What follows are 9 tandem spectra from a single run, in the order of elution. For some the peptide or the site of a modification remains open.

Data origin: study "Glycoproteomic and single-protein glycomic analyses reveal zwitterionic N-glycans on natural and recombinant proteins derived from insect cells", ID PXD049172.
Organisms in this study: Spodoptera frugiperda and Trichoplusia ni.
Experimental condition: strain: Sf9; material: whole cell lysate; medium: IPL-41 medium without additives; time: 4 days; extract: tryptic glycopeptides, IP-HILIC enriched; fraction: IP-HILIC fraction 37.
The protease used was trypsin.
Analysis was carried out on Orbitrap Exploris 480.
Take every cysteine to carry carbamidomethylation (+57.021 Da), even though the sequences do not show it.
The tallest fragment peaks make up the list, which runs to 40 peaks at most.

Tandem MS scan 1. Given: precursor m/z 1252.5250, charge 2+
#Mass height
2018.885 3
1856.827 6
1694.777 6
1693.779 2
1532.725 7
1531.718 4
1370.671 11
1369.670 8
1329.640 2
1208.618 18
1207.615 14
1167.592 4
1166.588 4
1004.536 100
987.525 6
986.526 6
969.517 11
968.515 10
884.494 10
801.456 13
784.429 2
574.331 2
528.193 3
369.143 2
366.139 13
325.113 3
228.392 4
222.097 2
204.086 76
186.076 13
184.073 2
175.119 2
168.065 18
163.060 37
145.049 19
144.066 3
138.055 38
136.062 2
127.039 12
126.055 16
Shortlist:
#1 N[+1702.5813]LTQVAR	90%
Calculated mass: 2503.0318 Da
Matched intensity: 66%
Fragment ions: 175.119 = y1, 574.331 = y5, 138.055 = oxonium HexNAc fragment, 144.066 = oxonium HexNAc fragment, 168.065 = oxonium HexNAc-2H2O, 186.076 = oxonium HexNAc-H2O, 204.086 = oxonium HexNAc, 366.139 = oxonium HexHexNAc, 528.193 = oxonium Hex2HexNAc, 801.456 = Y0, 1004.536 = Y1, 1207.615 = Y2, 1369.670 = Y3, 1531.718 = Y4, 1693.779 = Y5, 1208.618 = Y2 13C, 1370.671 = Y3 13C

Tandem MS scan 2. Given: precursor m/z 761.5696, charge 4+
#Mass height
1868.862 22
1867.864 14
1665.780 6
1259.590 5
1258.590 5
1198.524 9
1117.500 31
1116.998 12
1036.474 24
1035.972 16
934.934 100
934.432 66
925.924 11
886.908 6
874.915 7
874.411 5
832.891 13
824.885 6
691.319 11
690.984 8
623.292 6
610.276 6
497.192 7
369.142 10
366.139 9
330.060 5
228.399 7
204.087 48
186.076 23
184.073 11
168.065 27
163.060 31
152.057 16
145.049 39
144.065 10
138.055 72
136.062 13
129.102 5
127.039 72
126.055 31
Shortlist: no confident match

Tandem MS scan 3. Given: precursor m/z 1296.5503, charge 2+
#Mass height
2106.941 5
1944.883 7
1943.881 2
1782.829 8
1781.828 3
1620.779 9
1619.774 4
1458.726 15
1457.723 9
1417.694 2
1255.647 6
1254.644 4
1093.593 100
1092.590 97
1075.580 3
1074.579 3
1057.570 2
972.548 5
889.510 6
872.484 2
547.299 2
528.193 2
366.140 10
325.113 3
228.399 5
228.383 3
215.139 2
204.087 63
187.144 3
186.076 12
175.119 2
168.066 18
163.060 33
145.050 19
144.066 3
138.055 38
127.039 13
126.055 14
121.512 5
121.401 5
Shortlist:
#1 TIVN[+1702.5813]SSIR	90%
Calculated mass: 2591.0842 Da
Matched intensity: 71%
Fragment ions: 175.119 = y1, 215.139 = b2, 187.144 = a2, 138.055 = oxonium HexNAc fragment, 144.066 = oxonium HexNAc fragment, 168.066 = oxonium HexNAc-2H2O, 186.076 = oxonium HexNAc-H2O, 204.087 = oxonium HexNAc, 366.140 = oxonium HexHexNAc, 528.193 = oxonium Hex2HexNAc, 889.510 = Y0, 1092.590 = Y1, 1457.723 = Y3, 1619.774 = Y4, 1781.828 = Y5, 1093.593 = Y1 13C, 1458.726 = Y3 13C

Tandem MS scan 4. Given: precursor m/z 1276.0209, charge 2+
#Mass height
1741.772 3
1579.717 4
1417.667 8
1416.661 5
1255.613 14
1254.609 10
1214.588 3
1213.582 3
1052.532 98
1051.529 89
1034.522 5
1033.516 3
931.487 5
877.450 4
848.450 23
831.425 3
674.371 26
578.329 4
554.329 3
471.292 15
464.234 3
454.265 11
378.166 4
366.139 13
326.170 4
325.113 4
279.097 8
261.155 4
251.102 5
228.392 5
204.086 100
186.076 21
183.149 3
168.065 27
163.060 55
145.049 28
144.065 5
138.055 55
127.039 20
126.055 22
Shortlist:
#1 DYVPIN[+1702.5813]K	90%
Calculated mass: 2550.0253 Da
Matched intensity: 71%
Fragment ions: 261.155 = y2, 471.292 = y4, 279.097 = b2, 378.166 = b3, 454.265 = y4-NH3, 251.102 = a2, 138.055 = oxonium HexNAc fragment, 144.065 = oxonium HexNAc fragment, 168.065 = oxonium HexNAc-2H2O, 186.076 = oxonium HexNAc-H2O, 204.086 = oxonium HexNAc, 366.139 = oxonium HexHexNAc, 848.450 = Y0, 1051.529 = Y1, 1254.609 = Y2, 1416.661 = Y3, 1052.532 = Y1 13C, 1255.613 = Y2 13C, 1417.667 = Y3 13C

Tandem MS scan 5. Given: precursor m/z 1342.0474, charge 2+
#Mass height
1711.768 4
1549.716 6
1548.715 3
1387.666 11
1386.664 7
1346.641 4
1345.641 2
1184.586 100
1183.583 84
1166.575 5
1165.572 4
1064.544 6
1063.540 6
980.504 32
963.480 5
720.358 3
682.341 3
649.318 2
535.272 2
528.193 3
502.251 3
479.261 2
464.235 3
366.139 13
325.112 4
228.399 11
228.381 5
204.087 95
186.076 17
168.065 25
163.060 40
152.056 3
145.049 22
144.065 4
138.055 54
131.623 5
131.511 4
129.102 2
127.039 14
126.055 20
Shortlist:
#1 ATSLEFAN[+1702.5813]K	90%
Calculated mass: 2682.0788 Da
Matched intensity: 72%
Fragment ions: 479.261 = y4, 502.251 = b5, 649.318 = b6, 720.358 = b7, 129.102 = y1-H2O, 138.055 = oxonium HexNAc fragment, 144.065 = oxonium HexNAc fragment, 168.065 = oxonium HexNAc-2H2O, 186.076 = oxonium HexNAc-H2O, 204.087 = oxonium HexNAc, 366.139 = oxonium HexHexNAc, 528.193 = oxonium Hex2HexNAc, 980.504 = Y0, 1183.583 = Y1, 1386.664 = Y2, 1548.715 = Y3, 1184.586 = Y1 13C, 1387.666 = Y2 13C

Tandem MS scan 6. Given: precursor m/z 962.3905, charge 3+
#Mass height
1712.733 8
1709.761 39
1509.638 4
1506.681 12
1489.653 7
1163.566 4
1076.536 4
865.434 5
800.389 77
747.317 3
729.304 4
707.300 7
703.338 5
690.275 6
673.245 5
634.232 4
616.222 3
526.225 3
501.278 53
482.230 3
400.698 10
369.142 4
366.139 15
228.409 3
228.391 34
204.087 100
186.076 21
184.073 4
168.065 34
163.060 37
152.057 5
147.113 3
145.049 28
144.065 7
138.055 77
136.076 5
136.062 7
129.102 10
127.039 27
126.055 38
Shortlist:
#1 DN[+1378.4757]NSLYPSDPQTR	90%
Calculated mass: 2884.1503 Da
Matched intensity: 66%
Fragment ions: 501.278 = y4, 703.338 = y6, 800.389 = y7, 400.698 = y7++, 482.230 = y8++, 1076.536 = y9, 1163.566 = y10, 707.300 = b6, 526.225 = b5-H2O, 690.275 = b6-NH3, 138.055 = oxonium HexNAc fragment, 144.065 = oxonium HexNAc fragment, 168.065 = oxonium HexNAc-2H2O, 186.076 = oxonium HexNAc-H2O, 204.087 = oxonium HexNAc, 366.139 = oxonium HexHexNAc, 1506.681 = Y0, 1709.761 = Y1, 136.076 = Y immonium

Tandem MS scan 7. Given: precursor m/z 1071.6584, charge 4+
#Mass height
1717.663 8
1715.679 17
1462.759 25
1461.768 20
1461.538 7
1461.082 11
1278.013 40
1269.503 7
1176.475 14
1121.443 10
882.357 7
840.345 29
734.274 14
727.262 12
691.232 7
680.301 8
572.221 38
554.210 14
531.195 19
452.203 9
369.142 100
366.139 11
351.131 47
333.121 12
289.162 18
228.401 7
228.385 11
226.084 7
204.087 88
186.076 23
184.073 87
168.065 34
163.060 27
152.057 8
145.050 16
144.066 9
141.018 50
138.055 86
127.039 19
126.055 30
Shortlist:
#1 WQHCDIPSCAN[+1930.6923]TSDEFDNR isolated at M+1	90%
Calculated mass: 4281.6255 Da
Matched intensity: 39%
Fragment ions: 289.162 = y2, 680.301 = y5, 882.357 = y7, 452.203 = b3, 727.262 = b5, 840.345 = b6, 138.055 = oxonium HexNAc fragment, 144.066 = oxonium HexNAc fragment, 168.065 = oxonium HexNAc-2H2O, 186.076 = oxonium HexNAc-H2O, 204.087 = oxonium HexNAc, 366.139 = oxonium HexHexNAc, 1176.475 = Y0++, 1278.013 = Y1++

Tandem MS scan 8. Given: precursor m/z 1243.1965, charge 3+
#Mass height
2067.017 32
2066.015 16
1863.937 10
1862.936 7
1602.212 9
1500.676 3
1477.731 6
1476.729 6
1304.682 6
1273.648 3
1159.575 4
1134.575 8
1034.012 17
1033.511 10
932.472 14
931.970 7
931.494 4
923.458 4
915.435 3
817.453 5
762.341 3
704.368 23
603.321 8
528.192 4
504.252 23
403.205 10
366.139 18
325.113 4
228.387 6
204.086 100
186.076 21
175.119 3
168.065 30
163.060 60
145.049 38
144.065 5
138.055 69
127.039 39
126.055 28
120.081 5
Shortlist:
#1 ISFNQGDGIN[+1864.6342]ITVTGGNR	90%
Calculated mass: 3726.5624 Da
Matched intensity: 67%
Fragment ions: 175.119 = y1, 403.205 = y4, 504.252 = y5, 603.321 = y6, 704.368 = y7, 817.453 = y8, 931.494 = y9, 1273.648 = y13, 762.341 = b7, 1159.575 = b11, 138.055 = oxonium HexNAc fragment, 144.065 = oxonium HexNAc fragment, 168.065 = oxonium HexNAc-2H2O, 186.076 = oxonium HexNAc-H2O, 204.086 = oxonium HexNAc, 366.139 = oxonium HexHexNAc, 528.192 = oxonium Hex2HexNAc, 931.970 = Y0++, 1033.511 = Y1++, 1862.936 = Y0, 2066.015 = Y1, 120.081 = F immonium, 932.472 = Y0++ 13C, 1034.012 = Y1++ 13C, 1863.937 = Y0 13C, 2067.017 = Y1 13C

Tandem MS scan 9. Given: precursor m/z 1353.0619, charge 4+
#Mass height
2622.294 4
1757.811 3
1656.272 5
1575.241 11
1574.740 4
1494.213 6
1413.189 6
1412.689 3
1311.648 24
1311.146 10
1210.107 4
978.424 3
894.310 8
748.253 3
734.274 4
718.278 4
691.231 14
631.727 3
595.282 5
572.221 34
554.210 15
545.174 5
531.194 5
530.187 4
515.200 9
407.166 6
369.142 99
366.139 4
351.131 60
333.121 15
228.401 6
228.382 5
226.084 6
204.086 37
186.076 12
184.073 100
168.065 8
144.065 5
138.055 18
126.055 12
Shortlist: not identified